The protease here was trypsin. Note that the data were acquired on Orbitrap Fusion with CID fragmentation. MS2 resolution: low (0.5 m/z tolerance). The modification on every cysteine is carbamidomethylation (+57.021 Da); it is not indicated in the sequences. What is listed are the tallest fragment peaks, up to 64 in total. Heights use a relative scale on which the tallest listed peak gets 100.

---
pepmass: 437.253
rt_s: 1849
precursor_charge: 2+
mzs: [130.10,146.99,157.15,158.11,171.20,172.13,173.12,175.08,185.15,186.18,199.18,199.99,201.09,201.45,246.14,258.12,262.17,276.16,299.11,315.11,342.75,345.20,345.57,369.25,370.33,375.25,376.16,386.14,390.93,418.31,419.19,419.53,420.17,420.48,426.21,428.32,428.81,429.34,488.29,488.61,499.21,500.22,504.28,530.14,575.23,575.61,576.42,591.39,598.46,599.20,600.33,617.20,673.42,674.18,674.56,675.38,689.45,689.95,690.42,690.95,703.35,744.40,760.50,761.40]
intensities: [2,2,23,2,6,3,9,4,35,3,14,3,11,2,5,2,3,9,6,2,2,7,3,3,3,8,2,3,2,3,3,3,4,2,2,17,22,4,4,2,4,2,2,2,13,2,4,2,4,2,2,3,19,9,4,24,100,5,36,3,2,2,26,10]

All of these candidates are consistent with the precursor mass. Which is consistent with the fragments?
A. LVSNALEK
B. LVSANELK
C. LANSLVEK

C

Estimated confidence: 99%
Interpreted peaks:
146.99,y1
276.16,y2
375.25,y3
488.29,y4
575.23,y5
689.45,y6
760.50,y7
185.15,b2
299.11,b3
386.14,b4
499.21,b5
598.46,b6
130.10,y1-NH3
258.12,y2-H2O
369.25,b4-NH3
157.15,a2
428.32,precursor-H2O 2+
376.16,y3 isotope
500.22,b5 isotope
761.40,y7 isotope